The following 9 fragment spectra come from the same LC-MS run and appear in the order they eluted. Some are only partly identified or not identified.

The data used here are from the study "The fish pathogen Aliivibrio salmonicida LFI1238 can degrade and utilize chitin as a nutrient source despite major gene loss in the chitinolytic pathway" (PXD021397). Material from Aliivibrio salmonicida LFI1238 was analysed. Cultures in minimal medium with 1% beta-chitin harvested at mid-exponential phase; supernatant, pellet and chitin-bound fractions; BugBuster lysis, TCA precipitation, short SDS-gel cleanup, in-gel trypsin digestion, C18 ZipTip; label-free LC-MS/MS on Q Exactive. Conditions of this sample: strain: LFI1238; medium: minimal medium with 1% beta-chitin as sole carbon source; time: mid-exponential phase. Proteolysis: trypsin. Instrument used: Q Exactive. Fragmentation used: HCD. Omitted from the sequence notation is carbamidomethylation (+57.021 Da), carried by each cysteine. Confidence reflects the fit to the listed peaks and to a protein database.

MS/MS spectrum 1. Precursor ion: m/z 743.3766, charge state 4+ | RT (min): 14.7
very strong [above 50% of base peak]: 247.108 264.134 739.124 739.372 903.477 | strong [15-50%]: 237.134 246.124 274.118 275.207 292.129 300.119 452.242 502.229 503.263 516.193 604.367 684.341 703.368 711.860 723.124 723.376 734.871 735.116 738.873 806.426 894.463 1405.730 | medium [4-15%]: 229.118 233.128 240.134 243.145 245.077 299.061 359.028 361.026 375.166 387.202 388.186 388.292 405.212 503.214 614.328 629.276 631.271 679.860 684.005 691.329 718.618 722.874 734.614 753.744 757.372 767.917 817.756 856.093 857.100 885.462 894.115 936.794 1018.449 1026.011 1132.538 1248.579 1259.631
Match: QYIDEKTM[+15.9949]AQNVKPYNKPSDSEIKK - 90%
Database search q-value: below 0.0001
Species: Aliivibrio salmonicida
Residues whose order the peaks leave open: Q1-Y2, E5-K13, P14-K17, S19-D20, S21-E22
Marked peaks: y2 275.207, y3 388.292, y5 604.367, y7 806.426, y8 903.477, y8++ 452.242, y12 1405.730, y12++ 703.368, y21+++ 817.756, y22+++ 856.093, b2 292.129, b3 405.212, y8-H2O 885.462, b2-H2O 274.118, b3-H2O 387.202, b3-NH3 388.186, b4-H2O 502.229, b4-NH3 503.214, b5-H2O 631.271, a2 264.134, precursor-H2O++++ 738.873, precursor-NH3++++ 739.124, int ID 229.118, int NK 243.145, int DE 245.077, int PSD 300.119, int PYN 375.166, int KPYN 503.263, int PSDSE 516.193, int PSDSEI 629.276, precursor-NH3++++ 13C 739.372

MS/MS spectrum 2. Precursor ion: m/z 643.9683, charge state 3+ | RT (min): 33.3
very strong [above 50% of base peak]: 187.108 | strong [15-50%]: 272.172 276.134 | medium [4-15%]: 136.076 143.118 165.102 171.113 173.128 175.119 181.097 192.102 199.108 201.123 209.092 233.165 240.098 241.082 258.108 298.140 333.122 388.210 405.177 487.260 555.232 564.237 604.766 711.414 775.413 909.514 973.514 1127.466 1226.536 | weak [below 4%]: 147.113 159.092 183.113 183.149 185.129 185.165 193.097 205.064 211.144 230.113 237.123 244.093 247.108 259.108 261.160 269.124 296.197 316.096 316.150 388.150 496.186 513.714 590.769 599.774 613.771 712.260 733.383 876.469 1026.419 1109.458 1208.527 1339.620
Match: M[+15.9949]GQYTDKADTVIFQEPA - 99%
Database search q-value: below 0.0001
Species: Aliivibrio salmonicida
Residues whose order the peaks leave open: M1-G2, T5-D6, K7-D9, F13-Q14, P16-A17
Marked peaks: y2 187.108, y3 316.150, b2 205.064, b3 333.122, b4 496.186, b6 712.260, b9 1026.419, b9++ 513.714, b10 1127.466, b10++ 564.237, b11 1226.536, b11++ 613.771, b12 1339.620, y3-H2O 298.140, b3-CH4SO 269.124, b3-NH3 316.096, b10-H2O 1109.458, b10-H2O++ 555.232, b11-H2O 1208.527, b11-H2O++ 604.766, int TV-CO 173.128, int TV-H2O 183.113, int TV 201.123, int QE-CO 230.113, int IF-CO 233.165, int QE-H2O 240.098, int QE 258.108, int IF 261.160, int FQ 276.134, int FQE 405.177, imm Y 136.076

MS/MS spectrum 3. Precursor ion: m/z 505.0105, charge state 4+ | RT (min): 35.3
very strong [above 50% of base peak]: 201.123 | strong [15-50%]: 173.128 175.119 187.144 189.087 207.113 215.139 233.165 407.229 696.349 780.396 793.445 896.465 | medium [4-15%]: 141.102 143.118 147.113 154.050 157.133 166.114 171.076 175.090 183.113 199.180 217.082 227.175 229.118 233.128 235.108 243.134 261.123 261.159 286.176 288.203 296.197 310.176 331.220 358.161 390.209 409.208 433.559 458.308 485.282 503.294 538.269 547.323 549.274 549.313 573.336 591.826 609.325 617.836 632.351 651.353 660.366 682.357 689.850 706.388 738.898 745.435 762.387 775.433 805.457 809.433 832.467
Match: SEFLLEHGAIDM[+15.9949]IVDRR - 90%
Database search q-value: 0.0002
Species: Aliivibrio salmonicida
Residues whose order the peaks leave open: S1-E2, F3-E6, H7-D15
Marked peaks: y1 175.119, y2 331.220, y2++ 166.114, y11+++ 433.559, b2 217.082, y13-NH3++ 762.387, a2 189.087

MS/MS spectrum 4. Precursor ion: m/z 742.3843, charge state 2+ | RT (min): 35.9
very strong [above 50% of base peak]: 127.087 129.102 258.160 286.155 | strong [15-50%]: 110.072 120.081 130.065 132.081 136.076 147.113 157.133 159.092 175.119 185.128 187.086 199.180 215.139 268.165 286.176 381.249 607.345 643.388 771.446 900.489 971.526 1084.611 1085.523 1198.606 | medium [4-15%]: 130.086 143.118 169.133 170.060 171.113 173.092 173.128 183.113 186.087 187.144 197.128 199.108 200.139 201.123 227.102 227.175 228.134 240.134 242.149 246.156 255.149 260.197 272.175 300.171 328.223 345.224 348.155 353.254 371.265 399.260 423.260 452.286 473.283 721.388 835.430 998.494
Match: VWLSYNNPSYLK - 98%
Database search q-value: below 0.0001
Species: Aliivibrio salmonicida
Residues whose order the peaks leave open: V1-W2, P8-S9
Marked peaks: y1 147.113, y2 260.197, y3 423.260, y5 607.345, y6 721.388, y7 835.430, y8 998.494, y9 1085.523, y10 1198.606, b2 286.155, y1-H2O 129.102, y1-NH3 130.086, a2 258.160, int PSY 348.155, imm Y 136.076, imm W 159.092
Another precursor seems to contribute: IATLLAEQGIQVAR, 2+, precursor 741.94. Ions: y1 175.119, b2 185.128, y2 246.156, b3 286.176, y3 345.224, b4 399.260, y4 473.283, y6 643.388, y7 771.446, y8 900.489, y9 971.526, y10 1084.611

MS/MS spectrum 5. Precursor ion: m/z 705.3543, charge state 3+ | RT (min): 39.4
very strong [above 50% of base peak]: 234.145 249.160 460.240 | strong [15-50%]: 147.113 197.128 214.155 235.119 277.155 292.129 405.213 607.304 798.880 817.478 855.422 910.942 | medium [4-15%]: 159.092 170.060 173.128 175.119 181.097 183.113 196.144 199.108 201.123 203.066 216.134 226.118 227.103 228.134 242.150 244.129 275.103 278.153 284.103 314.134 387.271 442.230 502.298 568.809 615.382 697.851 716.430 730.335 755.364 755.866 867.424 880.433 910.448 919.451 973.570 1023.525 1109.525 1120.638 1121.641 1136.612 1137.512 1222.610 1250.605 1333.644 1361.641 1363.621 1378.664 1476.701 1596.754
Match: LYQISDEELRPYFPESK - 99%
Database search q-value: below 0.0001
Species: Aliivibrio salmonicida
Residues whose order the peaks leave open: L1-Y2, P11-Y12, P14-E15
Marked peaks: y1 147.113, y2 234.145, y4 460.240, y5 607.304, y7 867.424, y8 1023.525, y9 1136.612, y9++ 568.809, y11++ 697.851, y12++ 755.364, y13 1596.754, y13++ 798.880, y14++ 855.422, y15++ 919.451, b2 277.155, b3 405.213, y2-H2O 216.134, y4-H2O 442.230, y15-H2O++ 910.448, y15-NH3++ 910.942, a2 249.160, int IS-CO 173.128, int IS-H2O 183.113, int PE-CO 199.108, int IS 201.123, int SD 203.066, int QI-CO 214.155, int PE 227.103, int QI 242.150, int YQ 292.129, int PES 314.134, y12++ 13C 755.866

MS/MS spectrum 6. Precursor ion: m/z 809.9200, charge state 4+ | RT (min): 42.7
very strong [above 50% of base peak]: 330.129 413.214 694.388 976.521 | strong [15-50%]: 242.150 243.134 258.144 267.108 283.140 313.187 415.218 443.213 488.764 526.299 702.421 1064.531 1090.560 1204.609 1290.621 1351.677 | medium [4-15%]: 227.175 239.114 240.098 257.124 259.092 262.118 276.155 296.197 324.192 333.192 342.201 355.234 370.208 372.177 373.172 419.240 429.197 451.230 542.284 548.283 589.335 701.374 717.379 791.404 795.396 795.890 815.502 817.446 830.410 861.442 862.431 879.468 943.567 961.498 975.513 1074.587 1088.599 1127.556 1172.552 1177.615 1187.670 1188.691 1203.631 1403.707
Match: AEEIVASDPSKYLLLQQFNNPANPAIHEK - 99%
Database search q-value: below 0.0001
Species: Aliivibrio salmonicida
Residues whose order the peaks leave open: A1-E3, A6-K11, L14-Q17, A22-N23, P24-A25, E28-K29
Marked peaks: y2 276.155, y3 413.214, y4 526.299, y6 694.388, y8 879.468, y9 976.521, y9++ 488.764, y10 1090.560, y11 1204.609, y12 1351.677, y12+++ 451.230, b3 330.129, b4 443.213, b5 542.284, b11 1127.556, b12 1290.621, b13 1403.707, y2-H2O 258.144, y7-NH3 791.404, y14-H2O++ 795.396, y14-NH3++ 795.890, a4 415.218, int LL 227.175, int HE-CO 239.114, int LQ 242.150, int EI 243.134, int QQ 257.124, int EE 259.092, int FN 262.118, int HE 267.108, int NPA 283.140, int PSK 313.187, int EIV-H2O 324.192, int EIV 342.201, int LLQ 355.234, int LQQ 370.208, int EEI 372.177, int VASD 373.172, int PAIH 419.240, int PAIHE 548.283, int PSKYL 589.335, int PSKYLL 702.421

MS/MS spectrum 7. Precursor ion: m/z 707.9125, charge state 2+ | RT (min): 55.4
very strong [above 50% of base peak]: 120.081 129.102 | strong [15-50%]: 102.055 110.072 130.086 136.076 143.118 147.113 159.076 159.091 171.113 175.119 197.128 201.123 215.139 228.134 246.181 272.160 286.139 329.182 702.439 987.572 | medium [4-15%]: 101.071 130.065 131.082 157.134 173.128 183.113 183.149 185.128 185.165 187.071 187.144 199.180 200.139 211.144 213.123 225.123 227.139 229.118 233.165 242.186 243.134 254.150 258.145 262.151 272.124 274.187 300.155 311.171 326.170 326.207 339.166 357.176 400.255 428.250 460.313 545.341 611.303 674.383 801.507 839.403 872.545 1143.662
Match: TGLGVDAVLETIVK - 99%
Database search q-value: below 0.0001
Species: Aliivibrio salmonicida
Residues whose order the peaks leave open: T1-G2, L9-E10, T11-I12
Marked peaks: y1 147.113, y2 246.181, y4 460.313, y6 702.439, y7 801.507, y8 872.545, y9 987.572, y11 1143.662, b2 159.076, b3 272.160, b4 329.182, b5 428.250, y1-H2O 129.102, y1-NH3 130.086, b3-H2O 254.150, b4-H2O 311.171, a2 131.082, a5 400.255, int GLG 228.134, int GVD 272.124, int VDA 286.139, imm E 102.055

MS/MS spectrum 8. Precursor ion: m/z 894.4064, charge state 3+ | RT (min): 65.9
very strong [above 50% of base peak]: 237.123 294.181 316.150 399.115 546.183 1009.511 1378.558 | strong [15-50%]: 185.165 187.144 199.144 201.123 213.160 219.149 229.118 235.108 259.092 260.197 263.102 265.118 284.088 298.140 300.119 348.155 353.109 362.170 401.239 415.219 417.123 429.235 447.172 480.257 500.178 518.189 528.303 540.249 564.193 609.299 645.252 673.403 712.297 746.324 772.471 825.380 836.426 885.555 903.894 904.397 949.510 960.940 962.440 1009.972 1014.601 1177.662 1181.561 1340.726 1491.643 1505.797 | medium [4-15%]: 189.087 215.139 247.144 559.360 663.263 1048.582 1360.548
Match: EGDDFVVLSDILGDEDHLGDMDFK - 90%
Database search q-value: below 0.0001
Species: Aliivibrio salmonicida
Residues whose order the peaks leave open: E1-D4, V7-L8, D10-I11, G13-H17, G19-D20, M21-D22, F23-K24
Marked peaks: y2 294.181, y4 540.249, y6 712.297, y7 825.380, y12 1378.558, y13 1491.643, y13++ 746.324, y16++ 903.894, y18++ 1009.972, b4 417.123, b5 564.193, b6 663.263, b9 962.440, y12-H2O 1360.548, b3-H2O 284.088, b4-H2O 399.115, b5-H2O 546.183, b6-H2O 645.252, int LSD-H2O 298.140, int LSD 316.150, int DFV 362.170, int VLSD 415.219, int LSDI 429.235, y16++ 13C 904.397
Another precursor seems to contribute: STEEYYELVNWLLK, 2+, precursor 893.95. Ions: b2 189.087, y2 260.197, b4 447.172, y4 559.360, y5 673.403, y6 772.471, y7 885.555, y8 1014.601, y9 1177.662, y10 1340.726

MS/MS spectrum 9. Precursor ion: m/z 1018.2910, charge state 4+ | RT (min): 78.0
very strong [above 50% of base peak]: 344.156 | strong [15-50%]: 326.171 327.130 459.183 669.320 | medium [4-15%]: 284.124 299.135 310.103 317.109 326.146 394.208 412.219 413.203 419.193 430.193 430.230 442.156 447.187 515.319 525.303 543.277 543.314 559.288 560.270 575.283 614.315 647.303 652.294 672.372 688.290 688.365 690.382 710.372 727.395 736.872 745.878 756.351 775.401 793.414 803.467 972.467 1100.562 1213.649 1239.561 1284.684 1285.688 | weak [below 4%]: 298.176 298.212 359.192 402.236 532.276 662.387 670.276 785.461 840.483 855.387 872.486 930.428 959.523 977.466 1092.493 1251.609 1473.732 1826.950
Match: TGLSAIFIGNTAENTLALLNSDILALKPEGYISPLDPNN - 60%
Marked peaks: y3 344.156, y4 459.183, y6 669.320, y7 756.351, b4 359.192, b5 430.230, b6 543.314, b7 690.382, b8 803.467, y3-H2O 326.146, y3-NH3 327.130, y4-NH3 442.156, y6-NH3 652.294, b5-H2O 412.219, b6-H2O 525.303, b7-H2O 672.372, b8-H2O 785.461, b15-NH3 1473.732, a5 402.236, a6 515.319, a7 662.387, int PEG 284.124, int ISP 298.176, int LAL 298.212, int NSD 317.109, int PLD 326.171, int SPLD 413.203, int LNSD 430.193, int PEGY 447.187, int PEGYI 560.270, int PEGYIS 647.303